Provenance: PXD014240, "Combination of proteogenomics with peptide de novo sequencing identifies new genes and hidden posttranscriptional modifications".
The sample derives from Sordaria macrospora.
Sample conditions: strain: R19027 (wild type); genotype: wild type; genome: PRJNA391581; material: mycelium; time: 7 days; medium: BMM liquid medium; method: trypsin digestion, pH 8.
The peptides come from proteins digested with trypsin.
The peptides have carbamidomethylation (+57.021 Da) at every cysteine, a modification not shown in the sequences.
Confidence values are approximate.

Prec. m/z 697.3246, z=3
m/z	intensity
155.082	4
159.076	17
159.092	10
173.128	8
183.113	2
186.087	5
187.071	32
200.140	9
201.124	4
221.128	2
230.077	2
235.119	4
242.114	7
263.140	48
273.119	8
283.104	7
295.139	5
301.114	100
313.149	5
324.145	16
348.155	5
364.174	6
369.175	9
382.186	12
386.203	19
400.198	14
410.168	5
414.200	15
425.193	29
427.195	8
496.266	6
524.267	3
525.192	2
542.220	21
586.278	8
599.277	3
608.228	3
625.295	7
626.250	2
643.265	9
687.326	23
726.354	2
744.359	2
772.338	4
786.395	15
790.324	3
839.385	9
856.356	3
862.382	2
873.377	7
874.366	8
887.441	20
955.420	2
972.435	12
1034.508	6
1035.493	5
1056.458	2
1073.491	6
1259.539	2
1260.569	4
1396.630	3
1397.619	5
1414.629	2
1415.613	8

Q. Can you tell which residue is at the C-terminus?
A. Phenylalanine, i.e. F.

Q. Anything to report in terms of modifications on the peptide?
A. No, there is none to report.

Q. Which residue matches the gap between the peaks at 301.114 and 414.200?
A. The gap is 113.086, which matches leucine or isoleucine (L/I), residue mass 113.084.

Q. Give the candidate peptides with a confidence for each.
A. DANIPGSANDTFTVTWHPF
Conf.: 0.99
Competing matches: none in contention

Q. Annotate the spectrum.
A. {"301.114": "b3+", "263.140": "y2+", "187.071": "b2+", "425.193": "TWH internal", "687.326": "y5+", "542.220": "PGSAND internal", "887.441": "y7+", "386.203": "a4+", "159.076": "a2+", "324.145": "WH internal", "786.395": "y6+", "414.200": "b4+", "400.198": "y3+", "382.186": "y3-H2O+", "159.092": "Imm-W", "273.119": "a3+", "173.128": "TV-CO internal", "427.195": "PGSAN internal", "586.278": "y4+", "242.114": "PGS internal", "283.104": "b3-H2O+", "1034.508": "y8+", "186.087": "AN internal", "313.149": "PGSA internal", "235.119": "HP internal", "201.124": "TV internal", "155.082": "PG internal", "1056.458": "b11+", "183.113": "TV-H2O internal", "955.420": "b10+", "230.077": "ND internal"}